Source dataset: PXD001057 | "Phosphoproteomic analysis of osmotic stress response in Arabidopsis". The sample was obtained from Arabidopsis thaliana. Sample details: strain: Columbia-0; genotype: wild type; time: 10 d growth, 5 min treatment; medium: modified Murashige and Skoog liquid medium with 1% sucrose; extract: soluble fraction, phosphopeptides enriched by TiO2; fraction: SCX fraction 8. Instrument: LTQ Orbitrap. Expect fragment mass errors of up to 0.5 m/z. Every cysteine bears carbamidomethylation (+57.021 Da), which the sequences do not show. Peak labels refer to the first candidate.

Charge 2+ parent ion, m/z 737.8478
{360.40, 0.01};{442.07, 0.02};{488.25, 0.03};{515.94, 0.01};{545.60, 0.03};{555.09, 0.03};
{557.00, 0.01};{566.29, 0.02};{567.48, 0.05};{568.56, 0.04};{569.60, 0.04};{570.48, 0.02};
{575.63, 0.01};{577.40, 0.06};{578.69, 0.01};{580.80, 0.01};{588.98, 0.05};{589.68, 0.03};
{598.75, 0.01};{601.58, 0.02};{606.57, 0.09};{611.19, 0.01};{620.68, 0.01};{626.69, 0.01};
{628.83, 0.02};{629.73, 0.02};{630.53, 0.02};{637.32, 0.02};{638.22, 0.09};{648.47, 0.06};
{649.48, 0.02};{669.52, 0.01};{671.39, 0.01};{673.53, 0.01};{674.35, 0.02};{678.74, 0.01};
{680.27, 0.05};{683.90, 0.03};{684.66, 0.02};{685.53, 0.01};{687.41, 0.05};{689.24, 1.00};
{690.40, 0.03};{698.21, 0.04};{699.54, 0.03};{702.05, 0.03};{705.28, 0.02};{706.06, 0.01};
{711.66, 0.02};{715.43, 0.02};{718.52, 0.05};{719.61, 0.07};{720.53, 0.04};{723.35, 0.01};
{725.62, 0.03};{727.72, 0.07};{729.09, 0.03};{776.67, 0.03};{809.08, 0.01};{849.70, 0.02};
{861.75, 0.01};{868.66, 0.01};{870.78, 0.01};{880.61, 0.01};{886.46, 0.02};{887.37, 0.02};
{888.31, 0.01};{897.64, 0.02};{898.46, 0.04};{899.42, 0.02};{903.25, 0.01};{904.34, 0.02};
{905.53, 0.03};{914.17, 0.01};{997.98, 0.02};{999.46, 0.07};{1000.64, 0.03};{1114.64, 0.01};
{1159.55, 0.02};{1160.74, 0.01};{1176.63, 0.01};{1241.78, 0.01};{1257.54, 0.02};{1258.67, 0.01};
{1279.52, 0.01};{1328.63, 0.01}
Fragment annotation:
y5 577.40
y6 648.47
y7 776.67
y8 905.53
y11 2+ 638.22
b8 898.46
y11-H3PO4 1176.63
y11-H3PO4 2+ 588.98
b9-H3PO4 897.64
p-H3PO4 2+ 689.24
p-H2O 2+ 729.09
y6 isotope 649.48
b8 isotope 899.42
Sequences that fit:
1) SLSDS(+79.97)EKAPYVAK [about even]
2) SLS(+79.97)DSEKAPYVAK [about even]